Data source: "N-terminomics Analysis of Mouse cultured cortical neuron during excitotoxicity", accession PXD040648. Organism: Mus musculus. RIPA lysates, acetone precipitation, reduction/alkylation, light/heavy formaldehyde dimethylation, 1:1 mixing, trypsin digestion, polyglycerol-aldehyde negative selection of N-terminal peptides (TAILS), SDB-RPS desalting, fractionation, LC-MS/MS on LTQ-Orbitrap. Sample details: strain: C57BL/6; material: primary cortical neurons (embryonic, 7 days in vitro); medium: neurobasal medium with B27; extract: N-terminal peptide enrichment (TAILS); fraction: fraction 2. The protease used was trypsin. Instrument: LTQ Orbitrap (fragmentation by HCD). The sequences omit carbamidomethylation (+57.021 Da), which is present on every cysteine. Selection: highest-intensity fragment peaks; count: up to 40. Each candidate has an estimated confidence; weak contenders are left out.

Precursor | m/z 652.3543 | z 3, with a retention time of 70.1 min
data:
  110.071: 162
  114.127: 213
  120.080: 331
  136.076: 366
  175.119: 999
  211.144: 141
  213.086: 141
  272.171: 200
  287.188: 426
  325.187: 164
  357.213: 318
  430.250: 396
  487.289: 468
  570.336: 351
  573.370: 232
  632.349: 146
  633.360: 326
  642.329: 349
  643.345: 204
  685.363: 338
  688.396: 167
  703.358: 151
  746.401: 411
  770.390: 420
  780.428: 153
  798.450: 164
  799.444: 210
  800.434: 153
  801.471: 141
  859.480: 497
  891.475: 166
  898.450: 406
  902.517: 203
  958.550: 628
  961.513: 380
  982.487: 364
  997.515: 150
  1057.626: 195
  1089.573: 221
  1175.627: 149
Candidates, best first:
* AEK(me2)LYFSDATLDK(me2)IER, 0.85
Elemental formula: C89H143N21O28
Theoretical neutral mass: 1954.0411 Da
Precursor error: -0.0 ppm
Share of listed intensity explained: 38%
Bond coverage: 8 of 15
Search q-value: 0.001
Labelled peaks: 120.080 = immonium F; 136.076 = immonium Y; 175.119 = y1; 287.188 = y4 2+; 357.213 = b3; 487.289 = y8 2+; 573.370 = y4; 633.360 = b5; 688.396 = y5; 780.428 = b6; 801.471 = y6; 982.487 = b8; 1175.627 = y10